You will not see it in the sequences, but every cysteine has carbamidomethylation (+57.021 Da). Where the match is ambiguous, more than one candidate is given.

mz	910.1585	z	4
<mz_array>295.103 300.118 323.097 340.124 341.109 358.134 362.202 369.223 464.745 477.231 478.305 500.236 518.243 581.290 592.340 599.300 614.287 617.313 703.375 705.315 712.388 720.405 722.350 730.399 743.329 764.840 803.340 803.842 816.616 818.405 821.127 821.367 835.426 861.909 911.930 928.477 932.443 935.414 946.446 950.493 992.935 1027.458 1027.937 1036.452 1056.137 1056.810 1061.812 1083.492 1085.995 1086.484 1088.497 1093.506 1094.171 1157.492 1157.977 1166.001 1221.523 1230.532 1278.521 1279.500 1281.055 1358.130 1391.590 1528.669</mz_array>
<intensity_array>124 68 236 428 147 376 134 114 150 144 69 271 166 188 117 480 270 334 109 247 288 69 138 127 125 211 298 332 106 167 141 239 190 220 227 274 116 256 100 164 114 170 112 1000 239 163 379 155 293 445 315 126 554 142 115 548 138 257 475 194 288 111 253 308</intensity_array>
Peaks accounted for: y3 at 362.202, y4 at 477.231, y5 at 614.287, y6 at 743.329, y11 at 1278.521, y12 at 1391.590, y13 at 1528.669, y13++ at 764.840, y16++ at 935.414, y17++ at 992.935, y18++ at 1036.452, y19++ at 1085.995, y20++ at 1166.001, y21++ at 1230.532, y22++ at 1281.055, y28+++ at 1061.812, y29+++ at 1094.171, b3 at 358.134, b7 at 722.350, b8 at 835.426, y18-H2O++ at 1027.458, y18-NH3++ at 1027.937, y20-NH3++ at 1157.492, y21-H2O++ at 1221.523, b3-H2O at 340.124, b3-NH3 at 341.109, b7-NH3 at 705.315, b8-NH3 at 818.405, b9-NH3 at 932.443, int(PPGLL) at 478.305, int(PPGLLN) at 592.340
Likeliest peptide: ENNPPGLLNQTECVSDNQVHLSESTMEHDNTK
P(correct): 0.99
PTMs: only the fixed ones; Precursor error: -0.2 ppm; Intensity explained: 55%; Backbone bonds with an ion: 18 of 31; Protein: Telomere-associated protein RIF1 (RIF1, Q5UIP0); Protein's organism: Homo sapiens

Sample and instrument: Biological source: Homo sapiens. Sample details: strain: K562; treatment: none (nuclear proteome); extract: nuclear extract, FASP digest; method: label-free, SAX fractionation; fraction: SAX pH 4. Peptide fragmentation: HCD.